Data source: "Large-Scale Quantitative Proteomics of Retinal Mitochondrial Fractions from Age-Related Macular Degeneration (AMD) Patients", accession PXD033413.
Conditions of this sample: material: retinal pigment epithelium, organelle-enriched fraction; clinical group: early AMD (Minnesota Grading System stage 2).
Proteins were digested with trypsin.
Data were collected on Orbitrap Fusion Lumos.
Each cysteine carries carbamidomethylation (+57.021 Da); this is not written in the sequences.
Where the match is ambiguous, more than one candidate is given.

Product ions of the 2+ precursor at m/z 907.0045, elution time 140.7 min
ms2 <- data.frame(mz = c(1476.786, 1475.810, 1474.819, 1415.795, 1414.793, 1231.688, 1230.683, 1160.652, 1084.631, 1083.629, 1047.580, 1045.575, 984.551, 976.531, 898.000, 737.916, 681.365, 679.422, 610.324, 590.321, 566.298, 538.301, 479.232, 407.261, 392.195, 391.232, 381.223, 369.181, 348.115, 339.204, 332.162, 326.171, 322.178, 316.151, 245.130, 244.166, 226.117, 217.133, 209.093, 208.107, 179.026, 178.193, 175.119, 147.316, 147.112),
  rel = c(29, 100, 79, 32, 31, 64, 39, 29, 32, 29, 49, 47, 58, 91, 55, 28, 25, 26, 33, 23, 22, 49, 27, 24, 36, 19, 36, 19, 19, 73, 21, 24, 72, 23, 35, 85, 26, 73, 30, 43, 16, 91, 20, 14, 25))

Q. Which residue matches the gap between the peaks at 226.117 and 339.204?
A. The step is 113.087; leucine or isoleucine (L/I) has residue mass 113.084 and matches it.

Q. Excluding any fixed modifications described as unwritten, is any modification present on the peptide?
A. No, none.

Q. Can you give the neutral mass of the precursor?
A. The neutral mass is 1811.994 Da, from (m/z − 1.00728) × 2.

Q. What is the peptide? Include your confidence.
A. QPIPFFVETLIFHPK
P(correct): 0.99
Runners-up: n/a

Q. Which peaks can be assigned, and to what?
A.
1475.810,y12 isotope
244.166,y2
1474.819,y12
217.133,int. PF-CO
339.204,b3
322.178,b3-NH3
984.551,y8
898.000,p-H2O++
208.107,b2-H2O
1230.683,y10
392.195,int. PFF
381.223,y3
245.130,int. PF
1084.631,y9 isotope
1415.795,b12-H2O isotope
1414.793,b12-H2O
209.093,b2-NH3
1083.629,y9
737.916,y12++
226.117,b2
147.112,y1
566.298,b5-NH3